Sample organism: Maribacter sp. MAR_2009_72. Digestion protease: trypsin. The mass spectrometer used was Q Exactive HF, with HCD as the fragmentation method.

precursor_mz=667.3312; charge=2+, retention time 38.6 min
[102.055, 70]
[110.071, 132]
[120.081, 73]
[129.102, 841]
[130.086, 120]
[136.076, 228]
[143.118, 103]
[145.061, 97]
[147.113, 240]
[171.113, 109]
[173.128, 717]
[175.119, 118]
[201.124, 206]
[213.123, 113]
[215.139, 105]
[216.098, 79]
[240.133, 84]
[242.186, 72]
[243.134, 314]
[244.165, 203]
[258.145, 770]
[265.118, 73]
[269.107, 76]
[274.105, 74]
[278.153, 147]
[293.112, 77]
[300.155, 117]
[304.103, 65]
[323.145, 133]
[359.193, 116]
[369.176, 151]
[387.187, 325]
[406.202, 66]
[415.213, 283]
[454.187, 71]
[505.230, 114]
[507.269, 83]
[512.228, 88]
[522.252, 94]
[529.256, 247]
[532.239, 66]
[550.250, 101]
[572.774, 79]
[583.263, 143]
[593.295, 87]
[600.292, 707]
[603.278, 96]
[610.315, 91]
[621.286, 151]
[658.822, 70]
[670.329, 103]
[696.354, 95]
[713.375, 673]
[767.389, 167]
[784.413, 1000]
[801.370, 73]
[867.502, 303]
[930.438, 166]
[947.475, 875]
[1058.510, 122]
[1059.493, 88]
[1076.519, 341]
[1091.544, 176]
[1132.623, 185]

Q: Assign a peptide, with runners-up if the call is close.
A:
* SGLEYAIANHMK 99%

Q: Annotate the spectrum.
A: y1 at 147.11, y2 at 278.15, y3 at 415.21, y4 at 529.26, y5 at 600.29, y6 at 713.38, y7 at 784.41, y8 at 947.48, y9 at 1076.52, b2 at 145.06, b3 at 258.15, b4 at 387.19, b5 at 550.25, b6 at 621.29, y1-H2O at 129.10, y1-NH3 at 130.09, y4-NH3 at 512.23, y5-NH3 at 583.26, y6-NH3 at 696.35, y7-NH3 at 767.39, y9-H2O at 1058.51, y9-NH3 at 1059.49, b3-H2O at 240.13, b4-H2O at 369.18, b5-H2O at 532.24, b6-H2O at 603.28, a4 at 359.19, a5 at 522.25, a6 at 593.30, parent-NH3++ at 658.82, internal-GL-CO at 143.12, internal-GL at 171.11, internal-LE-CO at 215.14, internal-LE at 243.13, internal-EY-CO at 265.12, internal-HM at 269.11, internal-EY at 293.11, internal-GLE at 300.16, internal-ANH at 323.15, internal-ANHM at 454.19, immonium E at 102.06, immonium H at 110.07, immonium Y at 136.08